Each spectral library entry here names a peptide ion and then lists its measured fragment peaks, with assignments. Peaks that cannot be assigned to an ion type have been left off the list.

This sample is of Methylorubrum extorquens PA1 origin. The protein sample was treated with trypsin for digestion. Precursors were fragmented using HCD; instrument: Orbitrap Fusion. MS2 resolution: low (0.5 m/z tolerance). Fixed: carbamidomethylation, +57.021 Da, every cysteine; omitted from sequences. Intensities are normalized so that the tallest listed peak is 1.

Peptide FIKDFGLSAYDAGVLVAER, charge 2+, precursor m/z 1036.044
(175.11,0.31) y1+
(261.21,0.40) b2+
(375.14,0.28) y3+
(504.46,0.50) b4+
(814.45,0.48) y8+
(905.98,1.00) y17++
(929.63,0.37) y9+
(1027.45,0.90) parent-H2O++
(1092.66,0.24) y10+
(1250.67,0.44) y12+
(1251.48,0.39) y12+ iso1
(1420.96,0.34) y14+
(1567.94,0.38) y15+
(1682.99,0.44) y16+
Conf.: 0.99

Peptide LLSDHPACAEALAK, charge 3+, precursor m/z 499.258
(110.27,0.21) immonium H
(129.15,0.24) y1-H2O+
(147.12,0.23) y1+
(199.27,0.92) a2+
(218.10,0.21) y2+
(227.26,0.19) b2+
(368.12,0.10) b7++
(402.35,0.10) y4+
(465.73,0.17) y9++
(534.48,0.37) y10++
(566.37,0.13) b5+
(602.42,0.17) y6+
(635.23,0.64) y12++
(691.79,0.48) y13++
(833.53,0.17) y8+
(834.47,0.11) y8+ iso1
(930.52,1.00) y9+
(931.43,0.32) y9+ iso1
Conf.: 0.99